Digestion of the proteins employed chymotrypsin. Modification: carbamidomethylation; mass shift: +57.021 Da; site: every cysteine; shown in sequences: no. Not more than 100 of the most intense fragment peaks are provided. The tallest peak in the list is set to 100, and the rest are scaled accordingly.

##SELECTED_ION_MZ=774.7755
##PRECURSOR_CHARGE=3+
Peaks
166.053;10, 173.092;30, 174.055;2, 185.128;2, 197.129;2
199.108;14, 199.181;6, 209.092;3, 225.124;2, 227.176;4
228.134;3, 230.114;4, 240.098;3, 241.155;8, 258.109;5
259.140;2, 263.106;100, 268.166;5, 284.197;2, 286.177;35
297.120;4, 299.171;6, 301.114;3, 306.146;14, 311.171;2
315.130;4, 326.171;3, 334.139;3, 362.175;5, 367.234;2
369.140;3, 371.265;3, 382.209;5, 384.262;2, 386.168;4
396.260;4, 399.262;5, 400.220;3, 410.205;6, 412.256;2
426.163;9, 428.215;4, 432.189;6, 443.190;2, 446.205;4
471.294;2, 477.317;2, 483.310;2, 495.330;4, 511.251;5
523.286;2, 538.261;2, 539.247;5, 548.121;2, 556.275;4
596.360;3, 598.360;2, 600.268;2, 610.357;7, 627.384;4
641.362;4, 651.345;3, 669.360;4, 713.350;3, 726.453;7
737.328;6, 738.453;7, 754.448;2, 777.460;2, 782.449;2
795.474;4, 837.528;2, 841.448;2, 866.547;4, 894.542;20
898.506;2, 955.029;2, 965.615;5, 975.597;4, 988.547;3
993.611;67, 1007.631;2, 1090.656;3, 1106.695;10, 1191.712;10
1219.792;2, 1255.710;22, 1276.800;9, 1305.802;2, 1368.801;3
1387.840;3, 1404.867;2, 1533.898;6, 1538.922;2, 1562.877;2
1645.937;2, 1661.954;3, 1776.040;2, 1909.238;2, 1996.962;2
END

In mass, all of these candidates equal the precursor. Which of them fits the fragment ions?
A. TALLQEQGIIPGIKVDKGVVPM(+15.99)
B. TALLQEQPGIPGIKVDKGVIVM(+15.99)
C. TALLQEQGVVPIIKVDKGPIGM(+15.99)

Answer: A, TALLQEQGIIPGIKVDKGVVPM(+15.99). Matched b and y ions stand at 11 for A, 6 for B and 8 for C.

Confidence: very strong
Labelled peaks: y1 = 166.053 | b2 = 173.092 | y2-CH4SO = 199.108 | y2 = 263.106 | b3-H2O = 268.166 | int. GII = 284.197 | b3 = 286.177 | int. EQG-H2O = 297.120 | int. QGI = 299.171 | int. EQG = 315.130 | y3 = 362.175 | a4 = 371.265 | int. KGVV = 384.262 | int. QEQ = 386.168 | int. PGIK = 396.260 | b4 = 399.262 | int. VDKG = 400.220 | int. QGII = 412.256 | int. EQGI = 428.215 | int. QEQG = 443.190 | int. KVDK = 471.294 | int. PGIKV = 495.330 | int. PGIKVD = 610.357 | b8 = 841.448 | y17^2 = 898.506 | y9 = 988.547 | y12-CH4SO = 1191.712 | y12 = 1255.710 | y13 = 1368.801